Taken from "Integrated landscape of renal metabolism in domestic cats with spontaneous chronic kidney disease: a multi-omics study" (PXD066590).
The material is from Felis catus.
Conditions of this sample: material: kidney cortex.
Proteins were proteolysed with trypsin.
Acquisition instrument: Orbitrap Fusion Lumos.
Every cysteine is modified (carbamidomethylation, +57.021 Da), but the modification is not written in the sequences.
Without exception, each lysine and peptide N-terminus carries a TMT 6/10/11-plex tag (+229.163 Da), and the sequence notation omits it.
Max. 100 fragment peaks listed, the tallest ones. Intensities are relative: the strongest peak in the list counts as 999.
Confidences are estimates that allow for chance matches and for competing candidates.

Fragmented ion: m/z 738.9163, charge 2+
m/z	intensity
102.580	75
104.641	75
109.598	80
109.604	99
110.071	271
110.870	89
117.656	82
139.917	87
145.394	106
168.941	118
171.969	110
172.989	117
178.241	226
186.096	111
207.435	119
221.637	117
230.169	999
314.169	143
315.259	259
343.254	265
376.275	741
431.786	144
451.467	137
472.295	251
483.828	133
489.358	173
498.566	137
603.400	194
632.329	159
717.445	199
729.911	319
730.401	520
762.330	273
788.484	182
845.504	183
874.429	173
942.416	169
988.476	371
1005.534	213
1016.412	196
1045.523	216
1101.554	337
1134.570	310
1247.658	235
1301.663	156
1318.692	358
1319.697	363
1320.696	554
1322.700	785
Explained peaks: 230.169 is intact tag, 376.275 is y1, 730.401 is precursor-NH3++, 988.476 is b7, 1101.554 is b8, 729.911 is precursor-H2O++, 1134.570 is y8, 343.254 is b1, 315.259 is a1, 472.295 is b2, 1005.534 is y7, 717.445 is y4, 603.400 is y3, 845.504 is y6, 788.484 is y5, 489.358 is y2, 874.429 is b6, 632.329 is b3
Call: LECGANNIK
Chance of being right: 0.99
Modifications: only the fixed ones; Elemental formula: C57[13C]8H111N15[15N]2O19S; Precursor mass error: +0.6 ppm; Protein: Uromodulin (UMOD, A0ABI7Z939); Residues: 334-342; Taxon: Felis catus